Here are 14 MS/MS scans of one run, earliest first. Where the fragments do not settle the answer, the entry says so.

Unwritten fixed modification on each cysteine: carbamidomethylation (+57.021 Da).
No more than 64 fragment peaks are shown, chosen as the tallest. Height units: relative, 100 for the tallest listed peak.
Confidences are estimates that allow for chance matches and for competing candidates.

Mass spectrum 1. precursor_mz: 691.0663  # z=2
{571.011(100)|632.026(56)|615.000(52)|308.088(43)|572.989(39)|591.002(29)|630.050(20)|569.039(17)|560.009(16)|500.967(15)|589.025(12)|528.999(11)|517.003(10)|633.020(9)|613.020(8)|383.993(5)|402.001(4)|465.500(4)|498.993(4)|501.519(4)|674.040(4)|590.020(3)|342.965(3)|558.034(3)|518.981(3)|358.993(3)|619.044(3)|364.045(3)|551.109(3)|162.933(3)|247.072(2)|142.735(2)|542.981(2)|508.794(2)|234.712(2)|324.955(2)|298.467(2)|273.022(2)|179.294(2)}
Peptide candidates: no confident match
Observed mass: 1380.118 Da

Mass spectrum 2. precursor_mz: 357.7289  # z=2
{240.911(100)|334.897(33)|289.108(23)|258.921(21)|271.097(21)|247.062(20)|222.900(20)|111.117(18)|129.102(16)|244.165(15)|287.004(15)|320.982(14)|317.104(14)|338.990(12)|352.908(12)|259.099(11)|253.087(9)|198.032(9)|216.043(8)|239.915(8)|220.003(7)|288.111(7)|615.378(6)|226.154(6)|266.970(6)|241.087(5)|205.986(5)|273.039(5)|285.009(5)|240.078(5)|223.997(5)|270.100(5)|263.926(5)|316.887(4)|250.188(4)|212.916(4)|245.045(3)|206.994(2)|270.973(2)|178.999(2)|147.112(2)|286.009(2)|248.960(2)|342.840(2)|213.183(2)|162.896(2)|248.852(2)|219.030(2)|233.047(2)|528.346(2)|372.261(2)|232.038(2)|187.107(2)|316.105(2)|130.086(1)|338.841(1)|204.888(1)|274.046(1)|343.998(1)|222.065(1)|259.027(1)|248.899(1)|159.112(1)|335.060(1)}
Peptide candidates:
1. VSGVKPK, 90%
Calculated monoisotopic mass: 713.4436 Da | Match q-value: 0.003 | From protein: Tyrosyl-DNA phosphodiesterase 1 (TDP1, Q9NUW8) | Observed mass: 713.443 Da
Annotated peaks: 129.10 is y1-H2O; 244.17 is y2; 615.38 is y6; 226.15 is y2-H2O; 147.11 is y1; 528.35 is y5; 372.26 is y3; 187.11 is b2; 130.09 is y1-NH3; 159.11 is a2

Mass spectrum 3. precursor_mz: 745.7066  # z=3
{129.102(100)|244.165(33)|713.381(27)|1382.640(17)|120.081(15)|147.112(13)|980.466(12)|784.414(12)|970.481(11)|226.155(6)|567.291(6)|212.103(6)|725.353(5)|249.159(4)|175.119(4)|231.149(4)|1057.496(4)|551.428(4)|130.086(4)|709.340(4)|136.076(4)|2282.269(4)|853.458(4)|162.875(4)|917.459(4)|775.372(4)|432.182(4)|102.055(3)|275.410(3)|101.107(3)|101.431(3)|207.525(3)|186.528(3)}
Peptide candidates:
1. KFSGFSAKPNNSGEAPSSPTPK, 90%
Calculated monoisotopic mass: 2234.0968 Da | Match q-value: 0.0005 | From protein: DNA ligase 3 (LIG3, P49916) | Observed mass: 2234.098 Da
Annotated peaks: 129.10 is y1-H2O; 244.17 is y2; 713.38 is y7; 1382.64 is y14; 120.08 is immonium F; 147.11 is y1; 980.47 is y20++; 784.41 is y8; 970.48 is y10; 226.16 is y2-H2O; 567.29 is b5; 212.10 is internal PN; 725.35 is b7; 1057.50 is y11; 130.09 is y1-NH3; 853.46 is b8; 102.06 is immonium E; 101.11 is a1

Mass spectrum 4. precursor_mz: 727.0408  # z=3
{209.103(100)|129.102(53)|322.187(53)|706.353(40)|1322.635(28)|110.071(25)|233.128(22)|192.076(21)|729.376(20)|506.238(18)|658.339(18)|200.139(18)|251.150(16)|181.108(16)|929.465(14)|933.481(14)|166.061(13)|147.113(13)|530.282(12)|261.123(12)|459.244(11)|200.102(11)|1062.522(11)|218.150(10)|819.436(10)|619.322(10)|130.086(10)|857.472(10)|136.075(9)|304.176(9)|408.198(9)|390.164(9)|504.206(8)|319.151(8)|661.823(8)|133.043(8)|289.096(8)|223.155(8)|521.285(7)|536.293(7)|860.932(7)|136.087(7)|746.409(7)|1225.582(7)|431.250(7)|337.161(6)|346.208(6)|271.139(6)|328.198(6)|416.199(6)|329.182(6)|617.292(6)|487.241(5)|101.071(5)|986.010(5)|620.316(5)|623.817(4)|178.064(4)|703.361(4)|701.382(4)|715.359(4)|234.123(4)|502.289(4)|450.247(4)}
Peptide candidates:
1. AHLHAQAKPYENISLCQAK, 99%
Calculated monoisotopic mass: 2178.1004 Da | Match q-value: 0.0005 | From protein: Tyrosyl-DNA phosphodiesterase 1 (TDP1, Q9NUW8) | Observed mass: 2178.101 Da
Annotated peaks: 209.10 is b2; 129.10 is y1-H2O; 322.19 is b3; 706.35 is y6; 1322.64 is y11; 110.07 is immonium H; 233.13 is internal PY-CO; 729.38 is b7; 506.24 is y4; 658.34 is b6; 200.14 is y2-H2O; 251.15 is internal HL; 181.11 is a2; 929.47 is y16++; 933.48 is y8; 147.11 is y1; 530.28 is b5; 261.12 is internal PY; 459.24 is b4; 200.10 is internal AQ; 1062.52 is y9; 218.15 is y2; 819.44 is y7; 619.32 is y5; 130.09 is y1-NH3; 857.47 is b8; 136.08 is immonium Y; 304.18 is b3-H2O; 408.20 is internal HAQA; 390.16 is internal PYE; 504.21 is internal PYEN; 661.82 is y11++; 133.04 is immonium C(cam); 289.10 is internal CQ; 223.16 is internal HL-CO; 860.93 is y15++; 1225.58 is y10; 431.25 is a4; 337.16 is internal HAQ; 346.21 is y3; 271.14 is internal AQA; 328.20 is y3-H2O; 329.18 is y3-NH3; 617.29 is internal PYENI; 101.07 is immonium Q; 986.01 is y17++; 623.82 is b11++; 703.36 is y18+++; 701.38 is a7; 502.29 is a5; 450.25 is internal LHAQ

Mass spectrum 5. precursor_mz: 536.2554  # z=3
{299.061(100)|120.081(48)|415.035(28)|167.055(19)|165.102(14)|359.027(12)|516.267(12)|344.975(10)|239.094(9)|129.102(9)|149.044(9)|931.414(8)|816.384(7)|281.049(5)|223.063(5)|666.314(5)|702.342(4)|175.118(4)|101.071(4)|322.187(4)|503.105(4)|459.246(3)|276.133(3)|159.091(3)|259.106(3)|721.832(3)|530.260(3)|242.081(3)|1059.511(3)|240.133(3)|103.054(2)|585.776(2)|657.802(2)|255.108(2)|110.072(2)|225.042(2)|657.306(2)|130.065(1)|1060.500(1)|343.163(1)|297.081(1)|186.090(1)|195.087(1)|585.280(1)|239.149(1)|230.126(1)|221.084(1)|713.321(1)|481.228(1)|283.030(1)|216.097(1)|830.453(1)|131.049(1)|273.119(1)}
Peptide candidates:
1. FQGSQKDNWGHFR, 99%
Calculated monoisotopic mass: 1605.7437 Da | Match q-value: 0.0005 | From protein: Tyrosyl-DNA phosphodiesterase 1 (TDP1, Q9NUW8) | Observed mass: 1605.744 Da
Annotated peaks: 120.08 is immonium F; 516.27 is y4; 931.41 is y7; 816.38 is y6; 666.31 is y11++; 702.34 is y5; 175.12 is y1; 101.07 is immonium Q; 322.19 is y2; 459.25 is y3; 276.13 is b2; 159.09 is immonium W; 259.11 is b2-NH3; 721.83 is y12-NH3++; 530.26 is y8++; 1059.51 is y8; 585.78 is y9-NH3++; 657.80 is y11-NH3++; 255.11 is internal QGS-H2O; 110.07 is immonium H; 657.31 is y11-H2O++; 343.16 is y5-NH3++; 585.28 is y9-H2O++; 230.13 is y3++; 273.12 is internal QGS

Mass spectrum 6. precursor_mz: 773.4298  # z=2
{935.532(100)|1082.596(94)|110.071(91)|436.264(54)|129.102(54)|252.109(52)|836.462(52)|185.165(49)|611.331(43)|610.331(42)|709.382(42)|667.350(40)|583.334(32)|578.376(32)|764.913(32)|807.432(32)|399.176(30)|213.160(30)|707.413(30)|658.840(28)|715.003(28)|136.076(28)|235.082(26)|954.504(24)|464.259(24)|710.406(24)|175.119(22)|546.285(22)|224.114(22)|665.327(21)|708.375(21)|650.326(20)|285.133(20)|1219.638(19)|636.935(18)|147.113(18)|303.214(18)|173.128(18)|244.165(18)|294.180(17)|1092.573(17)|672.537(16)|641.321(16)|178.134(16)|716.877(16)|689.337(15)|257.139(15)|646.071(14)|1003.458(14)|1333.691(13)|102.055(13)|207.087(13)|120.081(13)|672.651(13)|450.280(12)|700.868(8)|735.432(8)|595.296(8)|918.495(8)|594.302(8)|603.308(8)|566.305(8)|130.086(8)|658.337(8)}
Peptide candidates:
1. LVNHFVEEFKRK, 99%
Calculated monoisotopic mass: 1544.8463 Da | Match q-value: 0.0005 | From protein: Heat shock 70 kDa protein 1A (HSPA1A, P0DMV8) | Observed mass: 1544.845 Da
Annotated peaks: 935.53 is y7; 1082.60 is y8; 110.07 is immonium H; 436.26 is a4; 129.10 is y1-H2O; 252.11 is internal NH; 836.46 is y6; 185.17 is a2; 611.33 is b5; 610.33 is y9++; 667.35 is y10++; 583.33 is a5; 578.38 is y4; 764.91 is prec-NH3++; 399.18 is internal NHF; 213.16 is b2; 707.41 is y5; 658.84 is y10-NH3++; 464.26 is b4; 710.41 is b6; 224.11 is internal NH-CO; 708.38 is y11-NH3++; 285.13 is internal HF; 1219.64 is y9; 147.11 is y1; 303.21 is y2; 716.88 is y11++; 257.14 is internal HF-CO; 1333.69 is y10; 102.06 is immonium E; 120.08 is immonium F; 918.50 is y7-NH3; 594.30 is b5-NH3; 130.09 is y1-NH3; 658.34 is y10-H2O++

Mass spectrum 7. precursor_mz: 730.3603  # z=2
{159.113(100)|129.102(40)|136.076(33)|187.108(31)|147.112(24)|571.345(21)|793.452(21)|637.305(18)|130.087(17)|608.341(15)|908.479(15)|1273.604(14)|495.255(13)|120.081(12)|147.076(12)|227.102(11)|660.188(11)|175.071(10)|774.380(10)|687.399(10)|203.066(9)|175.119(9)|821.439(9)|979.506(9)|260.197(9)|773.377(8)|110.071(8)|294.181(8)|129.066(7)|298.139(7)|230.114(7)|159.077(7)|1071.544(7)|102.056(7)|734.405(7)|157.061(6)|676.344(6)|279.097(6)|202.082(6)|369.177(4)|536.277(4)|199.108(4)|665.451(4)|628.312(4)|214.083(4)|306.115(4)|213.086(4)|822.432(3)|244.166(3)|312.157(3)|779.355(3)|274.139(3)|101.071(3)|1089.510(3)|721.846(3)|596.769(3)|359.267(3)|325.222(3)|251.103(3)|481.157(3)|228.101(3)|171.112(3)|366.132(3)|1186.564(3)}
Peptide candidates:
1. SVSDYDGKLSNFK, 99%
Calculated monoisotopic mass: 1458.6991 Da | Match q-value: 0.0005 | From protein: Protein disulfide-isomerase (P4HB, P07237) | Observed mass: 1458.706 Da
Annotated peaks: 159.11 is a2; 129.10 is y1-H2O; 136.08 is immonium Y; 187.11 is b2; 147.11 is y1; 793.45 is y7; 637.31 is y11++; 130.09 is y1-NH3; 608.34 is y5; 908.48 is y8; 1273.60 is y11; 495.26 is y4; 120.08 is immonium F; 175.07 is internal SD-CO; 203.07 is internal SD; 294.18 is y2; 1071.54 is y9; 279.10 is internal DY; 202.08 is internal SN; 536.28 is y9++; 274.14 is b3; 721.85 is prec-NH3++; 251.10 is internal DY-CO; 481.16 is internal SDYD; 366.13 is internal SDY; 1186.56 is y10

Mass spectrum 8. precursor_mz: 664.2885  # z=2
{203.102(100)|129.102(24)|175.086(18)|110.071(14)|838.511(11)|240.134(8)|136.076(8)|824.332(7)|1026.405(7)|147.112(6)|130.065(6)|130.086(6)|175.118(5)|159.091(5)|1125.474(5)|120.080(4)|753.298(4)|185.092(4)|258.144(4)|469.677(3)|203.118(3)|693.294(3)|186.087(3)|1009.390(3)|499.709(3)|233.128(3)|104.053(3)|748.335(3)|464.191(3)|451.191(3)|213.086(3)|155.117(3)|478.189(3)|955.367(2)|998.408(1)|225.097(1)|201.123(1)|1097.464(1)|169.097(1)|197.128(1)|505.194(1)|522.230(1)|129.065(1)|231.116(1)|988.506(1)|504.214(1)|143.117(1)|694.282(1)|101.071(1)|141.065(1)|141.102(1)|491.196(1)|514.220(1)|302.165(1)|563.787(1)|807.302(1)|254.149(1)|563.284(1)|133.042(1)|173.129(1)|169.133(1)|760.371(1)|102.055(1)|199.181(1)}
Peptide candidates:
1. APDTHGNMW(+15.99)VPS, 90%
2. APDTHGNM(+15.99)WVPS, 10%
Calculated monoisotopic mass: 1326.5663 Da | From protein: Tyrosyl-DNA phosphodiesterase 1 (TDP1, Q9NUW8) | Observed mass: 1326.562 Da
Annotated peaks (best match): 203.10 is y2; 110.07 is immonium H; 824.33 is b8; 1026.41 is b9; 159.09 is immonium W; 1125.47 is b10; 185.09 is y2-H2O; 693.29 is b7; 1009.39 is b9-NH3; 104.05 is immonium M; 451.19 is internal PDTH; 213.09 is internal PD; 998.41 is a9; 169.10 is b2; 197.13 is internal VP; 505.19 is b9-NH3++; 522.23 is b5; 504.21 is b5-H2O; 141.10 is a2; 514.22 is y9-NH3++; 807.30 is b8-NH3; 169.13 is internal VP-CO

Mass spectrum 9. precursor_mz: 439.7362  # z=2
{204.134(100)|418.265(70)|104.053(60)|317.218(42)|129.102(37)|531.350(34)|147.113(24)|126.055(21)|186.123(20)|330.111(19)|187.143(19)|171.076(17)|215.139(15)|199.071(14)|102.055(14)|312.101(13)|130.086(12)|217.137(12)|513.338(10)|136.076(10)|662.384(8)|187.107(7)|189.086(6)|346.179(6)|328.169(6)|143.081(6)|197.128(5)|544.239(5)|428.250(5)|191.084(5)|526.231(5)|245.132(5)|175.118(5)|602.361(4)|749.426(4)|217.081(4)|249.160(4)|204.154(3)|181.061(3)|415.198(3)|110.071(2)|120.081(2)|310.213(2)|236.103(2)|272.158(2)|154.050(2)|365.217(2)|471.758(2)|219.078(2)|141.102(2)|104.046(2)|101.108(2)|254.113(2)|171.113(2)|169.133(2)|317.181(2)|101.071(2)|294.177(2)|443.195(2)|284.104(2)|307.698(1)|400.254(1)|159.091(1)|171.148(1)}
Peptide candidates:
1. ESMLTLGK, 99%
Calculated monoisotopic mass: 877.4579 Da | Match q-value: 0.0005 | From protein: Tyrosyl-DNA phosphodiesterase 1 (TDP1, Q9NUW8) | Observed mass: 877.458 Da
Annotated peaks: 204.13 is y2; 418.27 is y4; 104.05 is immonium M; 317.22 is y3; 129.10 is y1-H2O; 531.35 is y5; 147.11 is y1; 186.12 is y2-H2O; 330.11 is b3-H2O; 187.14 is internal LT-CO; 215.14 is internal LT; 199.07 is b2-H2O; 102.06 is a1; 130.09 is y1-NH3; 217.14 is internal ML-CO; 513.34 is y5-H2O; 662.38 is y6; 187.11 is y2-NH3; 189.09 is a2; 346.18 is internal MLT; 328.17 is internal MLT-H2O; 197.13 is internal LT-H2O; 544.24 is b5-H2O; 191.08 is internal SM-CO; 245.13 is internal ML; 749.43 is y7; 217.08 is b2; 272.16 is internal TLG; 219.08 is internal SM; 101.11 is immonium K; 171.11 is internal LG; 443.20 is b4-H2O; 400.25 is y4-H2O

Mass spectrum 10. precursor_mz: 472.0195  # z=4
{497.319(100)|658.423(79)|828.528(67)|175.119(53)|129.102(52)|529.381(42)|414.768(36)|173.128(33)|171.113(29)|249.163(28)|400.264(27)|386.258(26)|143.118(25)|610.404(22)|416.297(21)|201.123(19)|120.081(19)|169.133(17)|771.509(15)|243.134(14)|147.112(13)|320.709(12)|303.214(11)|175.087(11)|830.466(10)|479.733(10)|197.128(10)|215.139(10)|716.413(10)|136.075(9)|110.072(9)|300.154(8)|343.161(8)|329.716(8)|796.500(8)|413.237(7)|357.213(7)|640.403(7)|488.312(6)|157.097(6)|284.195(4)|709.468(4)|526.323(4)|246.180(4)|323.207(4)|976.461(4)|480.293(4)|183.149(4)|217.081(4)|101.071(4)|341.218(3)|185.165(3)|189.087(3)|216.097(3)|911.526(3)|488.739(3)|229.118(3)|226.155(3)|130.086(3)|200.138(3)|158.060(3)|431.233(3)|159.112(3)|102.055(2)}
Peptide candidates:
1. ISPVKFSNTDSVLPPKR, 99%
Calculated monoisotopic mass: 1884.0469 Da | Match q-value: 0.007 | From protein: Tyrosyl-DNA phosphodiesterase 1 (TDP1, Q9NUW8) | Observed mass: 1884.049 Da
Annotated peaks: 497.32 is y4; 175.12 is y1; 173.13 is a2; 249.16 is y4++; 400.26 is y3; 610.40 is y5; 201.12 is b2; 120.08 is immonium F; 303.21 is y2; 796.50 is y7; 709.47 is y6; 323.21 is internal PPK; 480.29 is y4-NH3; 911.53 is y8

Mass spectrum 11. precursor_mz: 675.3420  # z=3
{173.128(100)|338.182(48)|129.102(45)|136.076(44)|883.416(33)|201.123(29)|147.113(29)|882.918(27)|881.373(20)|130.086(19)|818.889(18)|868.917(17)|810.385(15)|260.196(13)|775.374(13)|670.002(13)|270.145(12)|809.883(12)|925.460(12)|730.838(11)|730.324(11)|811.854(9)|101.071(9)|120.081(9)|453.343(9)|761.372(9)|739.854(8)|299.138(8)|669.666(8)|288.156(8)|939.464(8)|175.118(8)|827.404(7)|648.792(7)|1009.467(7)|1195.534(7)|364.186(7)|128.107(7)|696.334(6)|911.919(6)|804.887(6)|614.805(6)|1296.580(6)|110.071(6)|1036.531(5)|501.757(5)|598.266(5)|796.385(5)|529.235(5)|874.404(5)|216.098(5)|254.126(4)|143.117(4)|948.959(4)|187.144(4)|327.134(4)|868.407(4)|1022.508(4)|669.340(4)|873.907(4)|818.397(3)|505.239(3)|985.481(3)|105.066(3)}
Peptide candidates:
1. NREELGFRPEYSASQLK, 99%
Calculated monoisotopic mass: 2023.0123 Da | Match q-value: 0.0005 | From protein: Poly [ADP-ribose] polymerase 1 (PARP1, P09874) | Observed mass: 2023.004 Da
Annotated peaks: 129.10 is y1-H2O; 136.08 is immonium Y; 883.42 is b15++ 13C; 147.11 is y1; 882.92 is b15++; 130.09 is y1-NH3; 818.89 is b14++; 868.92 is y15-NH3++; 810.39 is b14-H2O++ 13C; 260.20 is y2; 775.37 is b13++; 670.00 is prec-NH3+++ 13C; 809.88 is b14-H2O++; 925.46 is y8; 101.07 is immonium Q; 120.08 is immonium F; 739.85 is b12++; 669.67 is prec-NH3+++; 939.46 is b16++; 696.33 is b11++; 614.81 is b10++; 501.76 is b8++; 529.24 is b4; 874.40 is b15-NH3++; 254.13 is b2-NH3; 1022.51 is y9; 669.34 is prec-H2O+++; 873.91 is b15-H2O++; 985.48 is b8-NH3

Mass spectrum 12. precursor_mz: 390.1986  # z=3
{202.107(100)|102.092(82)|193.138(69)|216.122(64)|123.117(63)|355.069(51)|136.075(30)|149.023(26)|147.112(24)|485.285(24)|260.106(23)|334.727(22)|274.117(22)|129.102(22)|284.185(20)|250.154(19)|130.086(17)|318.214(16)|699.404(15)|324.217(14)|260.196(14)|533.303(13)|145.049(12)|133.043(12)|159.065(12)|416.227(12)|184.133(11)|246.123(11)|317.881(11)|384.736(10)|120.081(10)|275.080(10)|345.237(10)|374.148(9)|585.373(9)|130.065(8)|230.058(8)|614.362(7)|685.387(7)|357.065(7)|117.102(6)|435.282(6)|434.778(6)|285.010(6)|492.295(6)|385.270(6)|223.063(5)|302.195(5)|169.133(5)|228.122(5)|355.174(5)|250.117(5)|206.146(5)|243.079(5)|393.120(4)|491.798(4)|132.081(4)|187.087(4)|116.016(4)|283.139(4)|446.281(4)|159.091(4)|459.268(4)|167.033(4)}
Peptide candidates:
1. VCNYVSWIK, 90%
Calculated monoisotopic mass: 1167.5747 Da | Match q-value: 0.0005 | From protein: Serine protease 1 (PRSS1, P00760) | Observed mass: 1167.574 Da
Annotated peaks: 136.08 is immonium Y; 147.11 is y1; 260.11 is b2; 129.10 is y1-H2O; 130.09 is y1-NH3; 260.20 is y2; 533.30 is y4; 133.04 is immonium C(cam); 374.15 is b3; 614.36 is y5-H2O; 159.09 is immonium W

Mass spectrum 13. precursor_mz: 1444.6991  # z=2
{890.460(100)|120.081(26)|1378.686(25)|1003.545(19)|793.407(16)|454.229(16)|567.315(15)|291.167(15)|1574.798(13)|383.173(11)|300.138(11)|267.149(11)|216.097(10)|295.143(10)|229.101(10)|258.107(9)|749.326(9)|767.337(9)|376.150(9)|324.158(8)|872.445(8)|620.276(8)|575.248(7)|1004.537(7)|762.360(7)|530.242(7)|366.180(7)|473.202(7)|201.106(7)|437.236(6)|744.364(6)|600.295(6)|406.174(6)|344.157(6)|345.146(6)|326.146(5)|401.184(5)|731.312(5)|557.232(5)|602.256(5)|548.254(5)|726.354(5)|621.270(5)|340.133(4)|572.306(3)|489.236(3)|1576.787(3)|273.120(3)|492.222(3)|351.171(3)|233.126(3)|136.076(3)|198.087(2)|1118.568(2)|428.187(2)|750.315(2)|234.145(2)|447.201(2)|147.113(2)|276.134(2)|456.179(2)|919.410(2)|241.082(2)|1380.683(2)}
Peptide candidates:
1. FFAGSQEPMATFPVPYDLPPELYGSK, 99%
Calculated monoisotopic mass: 2887.3779 Da | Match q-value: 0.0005 | From protein: Tyrosyl-DNA phosphodiesterase 1 (TDP1, Q9NUW8) | Observed mass: 2887.384 Da
Annotated peaks: 890.46 is y8; 120.08 is immonium F; 1378.69 is y12; 1003.55 is y9; 793.41 is y7; 454.23 is y4; 567.32 is y5; 291.17 is y3; 1574.80 is y14; 300.14 is internal PMA; 267.15 is a2; 216.10 is internal SQ; 295.14 is b2; 229.10 is internal PM; 258.11 is internal QE; 749.33 is b7-H2O; 767.34 is b7; 376.15 is internal PYD; 872.45 is y8-H2O; 620.28 is b6-H2O; 366.18 is b3; 201.11 is internal PM-CO; 437.24 is internal LPPE; 344.16 is internal AGSQ; 401.18 is internal PMAT; 548.25 is internal PMATF; 621.27 is b6-NH3; 489.24 is internal PYDL; 273.12 is internal GSQ; 492.22 is b5-H2O; 136.08 is immonium Y; 198.09 is internal SQ-H2O; 1118.57 is y10; 750.32 is b7-NH3; 234.15 is y2; 147.11 is y1; 276.13 is internal FAG

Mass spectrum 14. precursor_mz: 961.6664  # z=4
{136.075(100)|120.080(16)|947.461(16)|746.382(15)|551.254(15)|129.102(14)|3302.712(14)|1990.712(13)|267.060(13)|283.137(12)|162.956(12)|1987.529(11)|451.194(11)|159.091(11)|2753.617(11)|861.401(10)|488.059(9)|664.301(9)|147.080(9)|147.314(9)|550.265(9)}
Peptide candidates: no reliable match
Observed mass: 3842.636 Da

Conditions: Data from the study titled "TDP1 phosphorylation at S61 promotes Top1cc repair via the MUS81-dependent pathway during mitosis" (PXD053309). This one is from Homo sapiens. The proteins had been digested by trypsin. Peptides were fragmented with HCD and the spectra were recorded on Q Exactive.